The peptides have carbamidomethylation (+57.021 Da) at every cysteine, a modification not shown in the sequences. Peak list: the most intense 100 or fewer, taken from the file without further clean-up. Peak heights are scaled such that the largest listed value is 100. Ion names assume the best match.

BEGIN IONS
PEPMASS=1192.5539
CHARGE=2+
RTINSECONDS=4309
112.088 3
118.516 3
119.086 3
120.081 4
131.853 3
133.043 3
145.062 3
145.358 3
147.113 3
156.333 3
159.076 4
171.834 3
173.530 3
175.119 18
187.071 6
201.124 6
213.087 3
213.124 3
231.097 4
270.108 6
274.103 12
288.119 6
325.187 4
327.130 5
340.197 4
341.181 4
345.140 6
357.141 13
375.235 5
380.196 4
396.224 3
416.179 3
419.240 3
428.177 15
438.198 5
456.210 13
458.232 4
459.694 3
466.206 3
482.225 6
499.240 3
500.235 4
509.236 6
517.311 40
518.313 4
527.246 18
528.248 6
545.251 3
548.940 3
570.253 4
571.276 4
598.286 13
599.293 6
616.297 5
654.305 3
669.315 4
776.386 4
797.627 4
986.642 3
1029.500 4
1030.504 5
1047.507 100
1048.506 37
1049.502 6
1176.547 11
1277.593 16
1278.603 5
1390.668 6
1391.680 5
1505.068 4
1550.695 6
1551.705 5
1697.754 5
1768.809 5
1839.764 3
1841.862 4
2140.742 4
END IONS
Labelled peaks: 112.088 is R-NH3 immonium | 120.081 is F immonium | 133.043 is C(cam) immonium | 145.062 is int SG | 159.076 is b_2 | 175.119 is y_1 | 187.071 is int GE | 201.124 is int TV | 213.087 is int ET-H2O | 231.097 is int ET | 270.108 is int GET-H2O | 274.103 is int SGE | 288.119 is int GET | 327.130 is b_4-H2O | 345.140 is b_4 | 375.235 is y_3 | 416.179 is int PSSGS | 428.177 is b_5-H2O | 517.311 is y_5 | 518.313 is y_5 13C | 527.246 is b_6-H2O | 528.248 is b_6-H2O 13C | 545.251 is b_6 | 598.286 is b_7-H2O | 599.293 is b_7-H2O 13C | 616.297 is b_7 | 669.315 is b_8-H2O | 776.386 is y_8 | 1029.500 is y_11-H2O | 1030.504 is y_11-H2O 13C | 1047.507 is y_11 | 1048.506 is y_11 13C | 1049.502 is y_11 13C2 | 1176.547 is y_12 | 1277.593 is y_13 | 1278.603 is y_13 13C | 1390.668 is y_14 | 1391.680 is y_14 13C | 1550.695 is y_15 | 1551.705 is y_15 13C | 1697.754 is y_16 | 1768.809 is y_17
Putative IDs:
* ASGETVAAFCLTEPSSGSDAASIR, very likely, 95%
Modifications: only the fixed ones; Elemental formula: C98H158N28O39S; Calculated monoisotopic mass: 2383.0962 Da; Error: -1.2 ppm; Explained intensity: 75%; Bond coverage: 14 of 23; Species: Homo sapiens; Measured neutral mass: 2383.093 Da

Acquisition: The sample under study is from Homo sapiens. Recorded for this sample: material: primary macrophages; treatment: influenza A virus infection (H3N2 Udorn); time: 6 h; extract: phosphopeptide enrichment (iron affinity); method: Q Exactive positive DDA top10 HCD, 110 min gradient. Ion dissociation was performed by HCD.